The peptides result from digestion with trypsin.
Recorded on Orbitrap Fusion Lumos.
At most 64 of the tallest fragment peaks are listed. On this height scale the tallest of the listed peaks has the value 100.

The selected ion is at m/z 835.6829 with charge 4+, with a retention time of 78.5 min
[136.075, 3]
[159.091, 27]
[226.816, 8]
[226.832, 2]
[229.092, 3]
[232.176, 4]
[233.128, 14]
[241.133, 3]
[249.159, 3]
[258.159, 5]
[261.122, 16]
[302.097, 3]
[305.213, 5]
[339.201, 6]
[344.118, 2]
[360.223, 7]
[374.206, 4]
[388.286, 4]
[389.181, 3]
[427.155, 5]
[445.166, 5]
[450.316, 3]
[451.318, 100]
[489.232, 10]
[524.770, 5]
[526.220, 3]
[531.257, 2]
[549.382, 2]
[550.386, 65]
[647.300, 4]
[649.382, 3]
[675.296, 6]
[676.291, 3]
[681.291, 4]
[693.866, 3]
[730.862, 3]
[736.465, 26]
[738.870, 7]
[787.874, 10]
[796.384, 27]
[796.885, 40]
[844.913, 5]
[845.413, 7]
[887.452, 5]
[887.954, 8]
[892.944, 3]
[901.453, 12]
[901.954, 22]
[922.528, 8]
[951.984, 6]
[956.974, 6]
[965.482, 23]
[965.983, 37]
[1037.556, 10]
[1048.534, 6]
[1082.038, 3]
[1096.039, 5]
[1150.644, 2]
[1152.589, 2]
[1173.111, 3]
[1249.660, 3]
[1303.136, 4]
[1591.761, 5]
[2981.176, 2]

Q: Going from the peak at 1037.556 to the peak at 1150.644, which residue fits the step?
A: With a residue mass of 113.084, leucine or isoleucine (L/I) matches the gap of 113.088.

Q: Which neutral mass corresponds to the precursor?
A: 3338.702 Da, the result of (m/z minus 1.00728) times 4.

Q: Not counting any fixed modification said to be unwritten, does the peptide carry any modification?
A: Reportable modification: yes; a TMTpro tag on K10 and a TMTpro tag on K23.

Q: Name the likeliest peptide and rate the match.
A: NNDTVHDFTK(+304.21)DPIQPYIDGEWVK(+304.21) - almost certain, 99%

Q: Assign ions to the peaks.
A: 136.075: imm Y, 159.091: imm W, 229.092: b2, 233.128: int(PY-28), 261.122: int(PY), 302.097: int(DGE), 305.213: tag ion, 339.201: int(PIQ), 344.118: b3, 360.223: y3-17^2, 374.206: int(PYI), 389.181: int(QPY), 427.155: b4-18, 445.166: b4, 451.318: y1, 489.232: int(PYID), 526.220: b5-18, 531.257: b11^3, 550.386: y2, 649.382: int(TK(+304.21)D), 675.296: int(PYIDGE), 681.291: b6, 736.465: y3, 738.870: b10^2, 787.874: b11-17^2, 796.384: b11^2, 796.885: b11^2 13C, 844.913: b12^2, 845.413: b12^2 13C, 892.944: b13-17^2, 901.453: b13^2, 901.954: b13^2 13C, 922.528: y5, 956.974: b14-17^2, 965.482: b14^2, 965.983: b14^2 13C, 1037.556: y6, 1150.644: y7, 1591.761: b11